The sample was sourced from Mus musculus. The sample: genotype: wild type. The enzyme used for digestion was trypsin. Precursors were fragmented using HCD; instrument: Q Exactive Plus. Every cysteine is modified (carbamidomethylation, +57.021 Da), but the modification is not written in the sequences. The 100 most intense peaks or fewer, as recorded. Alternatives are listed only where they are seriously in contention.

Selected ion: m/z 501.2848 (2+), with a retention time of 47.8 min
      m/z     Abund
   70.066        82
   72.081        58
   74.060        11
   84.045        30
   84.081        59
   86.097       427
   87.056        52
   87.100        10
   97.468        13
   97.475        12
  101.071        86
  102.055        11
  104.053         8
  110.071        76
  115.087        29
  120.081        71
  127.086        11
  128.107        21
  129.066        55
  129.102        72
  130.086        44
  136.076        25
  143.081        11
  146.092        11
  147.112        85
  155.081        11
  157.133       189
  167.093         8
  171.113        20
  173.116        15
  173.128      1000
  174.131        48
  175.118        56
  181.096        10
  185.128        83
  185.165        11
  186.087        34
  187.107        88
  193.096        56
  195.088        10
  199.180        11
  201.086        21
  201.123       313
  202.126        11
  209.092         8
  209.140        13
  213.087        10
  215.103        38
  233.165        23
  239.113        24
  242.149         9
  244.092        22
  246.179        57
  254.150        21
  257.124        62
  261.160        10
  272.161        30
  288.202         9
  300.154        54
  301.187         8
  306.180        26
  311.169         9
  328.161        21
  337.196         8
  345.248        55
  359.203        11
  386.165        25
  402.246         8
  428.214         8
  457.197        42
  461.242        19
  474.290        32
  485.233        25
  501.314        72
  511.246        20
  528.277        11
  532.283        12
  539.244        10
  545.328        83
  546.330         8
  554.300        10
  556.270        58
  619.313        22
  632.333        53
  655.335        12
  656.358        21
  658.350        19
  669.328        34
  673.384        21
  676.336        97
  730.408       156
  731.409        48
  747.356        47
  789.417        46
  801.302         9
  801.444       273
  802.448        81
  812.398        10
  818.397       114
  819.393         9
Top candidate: SLAGQAEVVK
How sure: confident, 99%
Modified residues: none
Elemental formula: C43H76N12O15
Calculated monoisotopic mass: 1000.5553 Da
Bonds covered: 8 of 9
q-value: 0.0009
Cleavage: one end was not made by the enzyme
Residues whose order the peaks leave open: S1-L2
Fragment ions: 72.081 = immonium V; 84.045 = immonium E-H2O; 84.081 = immonium K-NH3; 86.097 = immonium L/I; 87.100 = immonium L/I 13C; 101.071 = immonium Q; 102.055 = immonium E; 129.066 = int(AG); 129.102 = y1-H2O+; 130.086 = y1-NH3+; 147.112 = y1+; 157.133 = int(LA-CO); 173.128 = a2+; 174.131 = a2+ 13C; 185.128 = int(LA); 186.087 = int(GQ); 201.086 = int(AE); 201.123 = b2+; 202.126 = b2+ 13C; 242.149 = int(LAG); 246.179 = y2+; 254.150 = b3-H2O+; 257.124 = int(AGQ); 272.161 = b3+; 300.154 = int(AEV); 311.169 = b4-H2O+; 328.161 = int(AGQA); 337.196 = y6++; 345.248 = y3+; 386.165 = int(GQAE); 428.214 = int(QAEV); 474.290 = y4+; 511.246 = b6-NH3+; 528.277 = b6+; 545.328 = y5+; 546.330 = y5+ 13C; 656.358 = y6-NH3+; 673.384 = y6+; 730.408 = y7+; 731.409 = y7+ 13C; 801.444 = y8+; 802.448 = y8+ 13C